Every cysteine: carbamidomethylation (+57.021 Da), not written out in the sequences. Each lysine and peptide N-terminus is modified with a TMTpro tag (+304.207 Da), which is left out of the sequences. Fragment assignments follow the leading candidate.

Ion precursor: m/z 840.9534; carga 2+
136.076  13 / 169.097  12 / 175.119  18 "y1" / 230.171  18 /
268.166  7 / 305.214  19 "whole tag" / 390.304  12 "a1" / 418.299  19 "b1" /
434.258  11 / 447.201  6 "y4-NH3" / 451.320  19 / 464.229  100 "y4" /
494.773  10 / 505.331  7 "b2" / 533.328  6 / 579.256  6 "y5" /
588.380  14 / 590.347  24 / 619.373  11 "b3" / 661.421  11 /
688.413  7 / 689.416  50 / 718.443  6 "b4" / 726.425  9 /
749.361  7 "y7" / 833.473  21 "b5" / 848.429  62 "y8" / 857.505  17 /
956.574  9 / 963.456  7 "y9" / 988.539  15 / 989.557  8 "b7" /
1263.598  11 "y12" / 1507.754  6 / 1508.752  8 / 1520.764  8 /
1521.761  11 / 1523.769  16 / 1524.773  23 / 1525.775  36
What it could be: {"LSNVDVGIDMGTR": 0.99}
Elemental formula: C64[13C]7H122N18[15N]2O24S
Calculated mass: 1679.8837 Da
Intensity explained: 47%
Bond coverage: 10 of 12
Taxon: Arabidopsis thaliana
Neutral mass: 1679.892 Da
Residues whose order the peaks leave open: M10-T12
Likely co-fragmented peptide: EVGVPAVYTSLDPSTDHK (3+, m/z 841.79): y1 451.320, b2 533.328, y2 588.380, b3 590.347, b4 689.416, b6 857.505, b7 956.574, y6 988.539

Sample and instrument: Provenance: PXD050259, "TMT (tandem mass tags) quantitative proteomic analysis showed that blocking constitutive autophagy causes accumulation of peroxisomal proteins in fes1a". Sample species: Arabidopsis thaliana. Conditions of this sample: material: seedlings; medium: MS solid medium. Protease for the digest: trypsin. Spectra were acquired by HCD fragmentation; the instrument was Q Exactive HF.